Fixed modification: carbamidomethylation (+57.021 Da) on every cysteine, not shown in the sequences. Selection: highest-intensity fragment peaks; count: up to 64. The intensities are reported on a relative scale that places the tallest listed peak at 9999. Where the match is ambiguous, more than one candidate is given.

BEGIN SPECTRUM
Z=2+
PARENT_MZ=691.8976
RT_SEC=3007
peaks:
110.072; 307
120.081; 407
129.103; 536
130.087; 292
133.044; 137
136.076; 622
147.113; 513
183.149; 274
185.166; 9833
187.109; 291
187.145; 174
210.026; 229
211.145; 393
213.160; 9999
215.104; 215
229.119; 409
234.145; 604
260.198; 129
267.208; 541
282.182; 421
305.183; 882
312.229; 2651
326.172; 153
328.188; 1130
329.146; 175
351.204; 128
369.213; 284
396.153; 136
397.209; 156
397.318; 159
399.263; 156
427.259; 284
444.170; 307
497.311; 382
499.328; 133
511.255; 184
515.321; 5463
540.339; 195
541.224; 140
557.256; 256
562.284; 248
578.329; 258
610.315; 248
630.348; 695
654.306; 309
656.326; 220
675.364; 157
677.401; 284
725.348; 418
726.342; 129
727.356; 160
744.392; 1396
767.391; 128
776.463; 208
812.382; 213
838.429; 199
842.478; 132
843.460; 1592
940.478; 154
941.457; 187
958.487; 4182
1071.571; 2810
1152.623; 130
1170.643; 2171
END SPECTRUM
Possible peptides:
#1 VIVIDVNDPLASK, 0.99
Modified residues: none | Error: -0.7 ppm | Intensity explained: 87% | Cleavages seen: 10 of 12 | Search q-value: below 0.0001 | Order not shown by the fragments: V1-I2, P9-L10
Marked peaks: b2 = 213.160, a2 = 185.166, y5 = 515.321, y9 = 958.487, y10 = 1071.571, b3 = 312.229, y11 = 1170.643, y8 = 843.460, y7 = 744.392, int(VID) = 328.188, y3 = 305.183, y6 = 630.348, y2 = 234.145, y1-18 = 129.103, y1 = 147.113, int(PLA) = 282.182, int(ID) = 229.119, int(PL) = 211.145, y5-18 = 497.311, y1-17 = 130.087, int(DV-28) = 187.109, int(PLAS) = 369.213, int(VIDV) = 427.259, int(PL-28) = 183.149, int(DV) = 215.104, b5 = 540.339, y9-17 = 941.457, int(DVN) = 329.146, int(DPLA) = 397.209, y9-18 = 940.478, int(DPL) = 326.172, y11-18 = 1152.623

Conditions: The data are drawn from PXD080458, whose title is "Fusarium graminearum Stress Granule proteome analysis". Sampled organism(s): Fusarium graminearum. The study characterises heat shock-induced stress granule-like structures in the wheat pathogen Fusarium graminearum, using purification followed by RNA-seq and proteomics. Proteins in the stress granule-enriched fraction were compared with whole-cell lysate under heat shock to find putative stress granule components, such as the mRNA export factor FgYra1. Experimental condition: extract: stress granule-enriched fraction. Peptides were produced with trypsin as the protease. Mass spectrometer: Q Exactive.